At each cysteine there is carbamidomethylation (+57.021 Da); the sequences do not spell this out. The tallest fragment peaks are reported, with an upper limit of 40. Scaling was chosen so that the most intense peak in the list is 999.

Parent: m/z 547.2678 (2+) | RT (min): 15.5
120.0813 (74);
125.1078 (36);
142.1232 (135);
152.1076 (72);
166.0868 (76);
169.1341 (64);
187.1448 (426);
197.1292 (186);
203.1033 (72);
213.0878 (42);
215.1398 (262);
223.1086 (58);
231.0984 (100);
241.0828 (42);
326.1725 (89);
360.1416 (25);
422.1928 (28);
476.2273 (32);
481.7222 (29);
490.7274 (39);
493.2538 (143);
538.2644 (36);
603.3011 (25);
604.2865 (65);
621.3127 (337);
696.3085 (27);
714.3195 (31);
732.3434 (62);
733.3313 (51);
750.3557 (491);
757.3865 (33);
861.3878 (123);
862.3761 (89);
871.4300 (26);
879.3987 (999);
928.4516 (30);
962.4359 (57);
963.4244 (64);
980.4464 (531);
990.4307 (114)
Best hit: LTEEQRNGF
ID confidence: high
Chemical formula: C46H72N14O17
Calculated mass: 1092.5200 Da
Error: +1.0 ppm
Intensity explained: 89%
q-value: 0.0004
Protein: Immunoglobulin G-binding protein A (spa, P38507)
Precursor neutral mass: 1092.521 Da
Cleavage: one end was not made by the enzyme
Marked peaks:
166.09 → y1+ +F
223.11 → y2+ +G
493.25 → y4+ +RN
621.31 → y5+ +Q
750.36 → y6+ +E
879.40 → y7+ +E
980.45 → y8+ +T
490.73 → y8++
215.14 → b2+ +LT
757.39 → b6+
871.43 → b7+ +N
928.45 → b8+ +G
476.23 → y4-NH3+
604.29 → y5-NH3+
732.34 → y6-H2O+
733.33 → y6-NH3+
861.39 → y7-H2O+
862.38 → y7-NH3+
962.44 → y8-H2O+
963.42 → y8-NH3+
481.72 → y8-H2O++
197.13 → b2-H2O+
326.17 → b3-H2O+
187.14 → a2+
538.26 → precursor-H2O++
203.10 → int(TE-CO)
213.09 → int(TE-H2O)
231.10 → int(TE)
360.14 → int(TEE)
120.08 → immonium F

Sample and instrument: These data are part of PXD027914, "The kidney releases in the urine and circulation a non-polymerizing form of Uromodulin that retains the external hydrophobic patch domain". Sample source (organism): Homo sapiens. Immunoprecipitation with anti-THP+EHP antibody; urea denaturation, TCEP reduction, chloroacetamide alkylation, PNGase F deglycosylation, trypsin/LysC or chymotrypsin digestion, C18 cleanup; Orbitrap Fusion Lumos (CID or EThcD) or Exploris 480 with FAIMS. Peptides were produced with chymotrypsin as the protease. The technique used to fragment the peptides was HCD.